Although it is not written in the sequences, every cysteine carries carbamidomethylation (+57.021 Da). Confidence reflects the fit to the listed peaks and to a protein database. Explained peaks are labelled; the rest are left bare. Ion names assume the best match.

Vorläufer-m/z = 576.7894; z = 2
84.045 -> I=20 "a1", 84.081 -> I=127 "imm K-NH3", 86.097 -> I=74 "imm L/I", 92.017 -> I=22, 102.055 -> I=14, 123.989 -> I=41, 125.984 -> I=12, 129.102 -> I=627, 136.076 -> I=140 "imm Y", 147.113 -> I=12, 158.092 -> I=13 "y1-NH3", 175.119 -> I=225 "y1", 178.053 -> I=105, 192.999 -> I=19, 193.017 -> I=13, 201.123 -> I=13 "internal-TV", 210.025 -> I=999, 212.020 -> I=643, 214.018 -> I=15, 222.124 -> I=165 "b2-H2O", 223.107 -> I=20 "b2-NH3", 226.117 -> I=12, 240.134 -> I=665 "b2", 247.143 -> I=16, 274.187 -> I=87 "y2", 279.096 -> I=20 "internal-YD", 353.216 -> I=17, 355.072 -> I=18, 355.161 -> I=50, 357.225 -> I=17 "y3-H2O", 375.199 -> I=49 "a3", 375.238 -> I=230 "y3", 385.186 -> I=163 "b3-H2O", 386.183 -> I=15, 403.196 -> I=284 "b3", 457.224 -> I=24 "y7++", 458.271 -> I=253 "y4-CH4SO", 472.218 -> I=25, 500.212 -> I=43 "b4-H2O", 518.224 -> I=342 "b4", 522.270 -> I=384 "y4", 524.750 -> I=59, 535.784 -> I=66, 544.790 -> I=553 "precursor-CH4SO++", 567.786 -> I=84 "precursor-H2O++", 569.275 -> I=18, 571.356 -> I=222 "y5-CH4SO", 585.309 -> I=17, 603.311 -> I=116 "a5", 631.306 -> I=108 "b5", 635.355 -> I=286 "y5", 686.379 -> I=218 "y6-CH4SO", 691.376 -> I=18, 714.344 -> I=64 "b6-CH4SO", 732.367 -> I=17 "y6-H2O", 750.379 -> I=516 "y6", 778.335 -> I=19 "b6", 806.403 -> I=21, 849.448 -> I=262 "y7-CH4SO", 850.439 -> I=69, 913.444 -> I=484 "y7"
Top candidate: (pyro)-QKYDIM(ox)TVR, secure
Formula: C50H81N13O16S | Calculated mass: 1151.5645 Da | Error: -0.2 ppm | Matched intensity: 68% | Bond coverage: 7 of 8 | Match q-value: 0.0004 | From protein: Isoform B1e16 of Troponin T, fast skeletal muscle (Tnnt3, Q9QZ47-7) | Species: Mus musculus | Precursor neutral mass: 1151.564 Da | Order taken from the database: Q1-K2

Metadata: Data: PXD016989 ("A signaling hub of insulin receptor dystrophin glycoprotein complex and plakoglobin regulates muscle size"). Sample from Mus musculus. Experimental condition: extract: anion exchange (Resource Q) protein complex fraction, SDS-PAGE lane in-gel digest. The protein sample was treated with trypsin for digestion. These are HCD spectra acquired on Q Exactive.